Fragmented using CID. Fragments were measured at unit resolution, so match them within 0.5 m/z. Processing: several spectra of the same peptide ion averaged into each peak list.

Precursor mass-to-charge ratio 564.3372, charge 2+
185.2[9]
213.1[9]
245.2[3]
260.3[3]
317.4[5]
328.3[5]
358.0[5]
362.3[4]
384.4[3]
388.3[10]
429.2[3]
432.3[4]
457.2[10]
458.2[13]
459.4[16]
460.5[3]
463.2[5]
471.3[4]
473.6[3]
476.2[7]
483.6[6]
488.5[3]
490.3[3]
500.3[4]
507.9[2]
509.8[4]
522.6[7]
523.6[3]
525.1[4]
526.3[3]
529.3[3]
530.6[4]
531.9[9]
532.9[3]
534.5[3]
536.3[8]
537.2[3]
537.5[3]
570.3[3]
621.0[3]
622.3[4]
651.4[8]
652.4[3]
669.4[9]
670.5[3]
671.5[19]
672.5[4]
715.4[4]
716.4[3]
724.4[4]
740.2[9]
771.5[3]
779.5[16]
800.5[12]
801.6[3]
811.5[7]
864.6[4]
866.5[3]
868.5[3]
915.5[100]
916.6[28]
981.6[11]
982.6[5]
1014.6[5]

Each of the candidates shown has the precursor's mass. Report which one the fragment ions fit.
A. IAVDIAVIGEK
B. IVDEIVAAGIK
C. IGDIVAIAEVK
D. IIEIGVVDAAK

Answer: B, IVDEIVAAGIK.

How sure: confident, 99%
Matched peaks: {"260.3": "y2", "317.4": "y3", "388.3": "y4", "459.4": "y5", "671.5": "y7", "800.5": "y8", "915.5": "y9", "458.2": "y9 2+", "1014.6": "y10", "213.1": "b2", "328.3": "b3", "457.2": "b4", "570.3": "b5", "669.4": "b6", "811.5": "b8", "868.5": "b9", "981.6": "b10", "651.4": "b6-H2O", "185.2": "a2", "429.2": "a4", "460.5": "y5 isotope", "652.4": "b6-H2O isotope", "670.5": "b6 isotope", "672.5": "y7 isotope", "801.6": "y8 isotope", "916.6": "y9 isotope", "982.6": "b10 isotope"}